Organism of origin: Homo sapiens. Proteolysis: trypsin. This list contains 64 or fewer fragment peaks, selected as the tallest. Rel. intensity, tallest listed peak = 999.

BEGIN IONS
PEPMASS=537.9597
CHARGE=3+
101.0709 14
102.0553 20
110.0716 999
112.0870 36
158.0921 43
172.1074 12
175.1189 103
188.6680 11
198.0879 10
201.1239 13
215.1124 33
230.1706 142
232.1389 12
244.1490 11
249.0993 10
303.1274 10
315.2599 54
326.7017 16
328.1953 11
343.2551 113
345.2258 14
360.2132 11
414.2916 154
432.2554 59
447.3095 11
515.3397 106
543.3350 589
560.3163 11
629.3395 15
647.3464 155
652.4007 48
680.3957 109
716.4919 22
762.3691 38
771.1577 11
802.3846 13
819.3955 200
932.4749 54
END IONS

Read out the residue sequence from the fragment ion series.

In neutral form, the 3+ precursor at m/z 537.9597 has a mass of 1610.857 Da.

y ions, from the C-terminus, starting at water plus a proton (19.018):
y1 175.1189: +156.1011 = R
y2 232.1389: +57.0200 = G
y3 345.2258: +113.0869 = L/I
y4 432.2554: +87.0296 = S
y5 560.3163: +128.0609 = Q
y6 647.3464: +87.0301 = S
y7 762.3691: +115.0227 = D
y8 819.3955: +57.0264 = G
y9 932.4749: +113.0794 = L/I
Going from the last y ion to the whole peptide (MH+): 679.39 = an unassigned stretch

b series | from N-terminus | start H+ (1.007):
b1 343.2551: +342.2478 = L/I with the terminal +229.16
b2 414.2916: +71.0365 = A
b3 543.3350: +129.0434 = E
b4 680.3957: +137.0607 = H

The sequence assigned to this spectrum is [+229.1629]-IAEHLGDSQSLGR, and its computed mass is 1610.858 Da. The masses do not tell L from I, so that choice is not read from the ladders.

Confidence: 99%
Fragment matches:
imm(Q)	101.07
imm(E)	102.06
imm(H)	110.07
imm(R-NH3)	112.09
y1-NH3	158.09
y1	175.12
internal-SL	201.12
y2-NH3	215.11
whole tag	230.17
y2	232.14
internal-SQS	303.13
a1	315.26
y3-NH3	328.20
b1	343.26
y3	345.23
b2	414.29
y4	432.26
a3	515.34
b3	543.34
y5	560.32
y6-H2O	629.34
y6	647.35
a4	652.40
b4	680.40
y7	762.37
y8	819.40
y9	932.47